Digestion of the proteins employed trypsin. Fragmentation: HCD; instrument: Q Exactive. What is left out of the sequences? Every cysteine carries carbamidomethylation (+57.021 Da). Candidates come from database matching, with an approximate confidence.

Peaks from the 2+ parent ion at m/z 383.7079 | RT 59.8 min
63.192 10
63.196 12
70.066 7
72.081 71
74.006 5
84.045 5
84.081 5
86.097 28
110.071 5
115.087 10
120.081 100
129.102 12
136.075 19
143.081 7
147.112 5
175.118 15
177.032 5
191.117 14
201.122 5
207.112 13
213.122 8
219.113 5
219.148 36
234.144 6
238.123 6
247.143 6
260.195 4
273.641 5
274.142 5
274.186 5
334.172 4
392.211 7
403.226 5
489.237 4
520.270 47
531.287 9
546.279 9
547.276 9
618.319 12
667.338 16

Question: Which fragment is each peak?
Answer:
147.112,y1
234.144,y2
392.211,y4
520.270,y6
667.338,y7
334.172,y7²⁺
247.143,b2
129.102,y1-H2O
219.148,a2
72.081,imm(V)
84.081,imm(K-NH3)
120.081,imm(F)

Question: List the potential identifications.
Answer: VFGATGSK
Certainty: confident

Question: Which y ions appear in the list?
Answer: y1, y2, y4, y6 and y7.

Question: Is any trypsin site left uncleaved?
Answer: Count: 0.

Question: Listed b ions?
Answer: b2.

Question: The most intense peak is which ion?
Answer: m/z 120.081, ion imm(F), the immonium ion of phenylalanine.